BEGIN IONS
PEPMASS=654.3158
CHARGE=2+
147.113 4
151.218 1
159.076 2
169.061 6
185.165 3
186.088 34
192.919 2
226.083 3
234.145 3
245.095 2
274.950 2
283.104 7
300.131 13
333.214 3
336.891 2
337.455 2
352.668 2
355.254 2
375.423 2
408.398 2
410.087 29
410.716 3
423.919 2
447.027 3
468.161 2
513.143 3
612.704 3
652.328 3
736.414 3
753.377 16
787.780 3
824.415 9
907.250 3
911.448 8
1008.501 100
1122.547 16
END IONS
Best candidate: GQNPSATFGDVSK (very high, 99%)
Mods: none | Theoretical neutral mass: 1306.6153 Da | Precursor mass error: +1.3 ppm | Intensity explained: 74% | Backbone bonds with an ion: 9 of 12 | Precursor neutral mass: 1306.617 Da
Fragment matches:
147.113: y1
234.145: y2
333.214: y3
652.328: y6
753.377: y7
824.415: y8
911.448: y9
1008.501: y10
1122.547: y11
186.088: b2
300.131: b3
169.061: b2-NH3
283.104: b3-NH3
159.076: internal SA

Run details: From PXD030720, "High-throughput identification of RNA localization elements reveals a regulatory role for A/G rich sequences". The sample was taken from Mus musculus. Sample conditions: material: RNA pull-down eluate from differentiated neuronal cell lysate; extract: desthiobiotinylated RNA affinity purification. The proteins were cleaved with trypsin. The instrument in this experiment was Q Exactive HF. Processing: isotope clusters collapsed and converted to charge 1; other peaks left as measured.